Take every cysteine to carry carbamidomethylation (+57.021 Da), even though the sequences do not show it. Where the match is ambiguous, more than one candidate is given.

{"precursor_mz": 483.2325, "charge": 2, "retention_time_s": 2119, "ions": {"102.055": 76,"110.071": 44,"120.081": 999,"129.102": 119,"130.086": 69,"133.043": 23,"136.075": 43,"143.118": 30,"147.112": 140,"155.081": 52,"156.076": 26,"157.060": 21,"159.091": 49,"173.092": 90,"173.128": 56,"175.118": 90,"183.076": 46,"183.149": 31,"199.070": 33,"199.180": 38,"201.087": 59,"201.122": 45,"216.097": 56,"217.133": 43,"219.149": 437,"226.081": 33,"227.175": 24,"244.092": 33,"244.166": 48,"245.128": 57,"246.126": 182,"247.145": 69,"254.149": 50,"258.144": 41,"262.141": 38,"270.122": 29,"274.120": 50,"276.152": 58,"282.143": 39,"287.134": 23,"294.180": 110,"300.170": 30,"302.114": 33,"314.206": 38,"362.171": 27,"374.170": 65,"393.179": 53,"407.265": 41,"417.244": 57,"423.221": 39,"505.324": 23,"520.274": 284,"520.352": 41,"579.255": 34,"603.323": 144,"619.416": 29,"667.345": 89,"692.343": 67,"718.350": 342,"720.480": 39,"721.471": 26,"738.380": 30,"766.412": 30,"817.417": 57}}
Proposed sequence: CILWMDK
Reliability: high
Elemental formula: C43H68N10O11S2
Mass error: -0.6 ppm
Cleavages seen: 5 of 6
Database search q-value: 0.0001
Precursor neutral mass: 964.450 Da
Order taken from the database: C1-I2
Peak assignments: 147.112 is y1, 262.141 is y2, 393.179 is y3, 579.255 is y4, 692.343 is y5, 274.120 is b2, 129.102 is y1-H2O, 130.086 is y1-NH3, 133.043 is a1, 246.126 is a2, 159.091 is immonium W

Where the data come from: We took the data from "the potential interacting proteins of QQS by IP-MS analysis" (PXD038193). Taxonomy: Arabidopsis thaliana. The sample: material: anthers; time: flower stage 12-15; genotype: QQS overexpression (35S:QQS-Flag); extract: anti-FLAG immunoprecipitation. Digested with trypsin. Mass spectrometer LTQ, fragmentation HCD.